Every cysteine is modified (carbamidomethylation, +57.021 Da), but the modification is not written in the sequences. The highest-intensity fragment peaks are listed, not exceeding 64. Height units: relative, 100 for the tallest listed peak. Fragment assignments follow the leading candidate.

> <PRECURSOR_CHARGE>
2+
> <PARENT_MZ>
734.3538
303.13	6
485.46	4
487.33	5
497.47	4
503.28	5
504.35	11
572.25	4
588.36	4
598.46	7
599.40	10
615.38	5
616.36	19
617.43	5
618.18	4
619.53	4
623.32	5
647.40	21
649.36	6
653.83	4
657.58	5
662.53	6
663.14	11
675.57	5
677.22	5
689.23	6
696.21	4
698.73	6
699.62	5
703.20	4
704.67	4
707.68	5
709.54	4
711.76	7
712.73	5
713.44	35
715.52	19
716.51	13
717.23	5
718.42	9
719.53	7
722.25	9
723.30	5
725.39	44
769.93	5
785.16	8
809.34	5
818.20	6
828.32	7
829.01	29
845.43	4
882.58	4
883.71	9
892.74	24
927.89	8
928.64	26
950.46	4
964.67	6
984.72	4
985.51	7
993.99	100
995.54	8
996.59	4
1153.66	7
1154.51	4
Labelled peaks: -
Peptide candidates: no confident match
Observed mass: 1466.693 Da

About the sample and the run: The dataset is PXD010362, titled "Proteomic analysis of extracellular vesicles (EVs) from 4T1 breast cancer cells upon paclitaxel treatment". Sample species: Mus musculus. Recorded for this sample: strain: 4T1; material: extracellular vesicles; treatment: paclitaxel; time: 72 h; medium: EV-depleted medium with 5% FBS. Mass spectrometer used: LTQ Orbitrap Elite. MS2 resolution: low (0.5 m/z tolerance).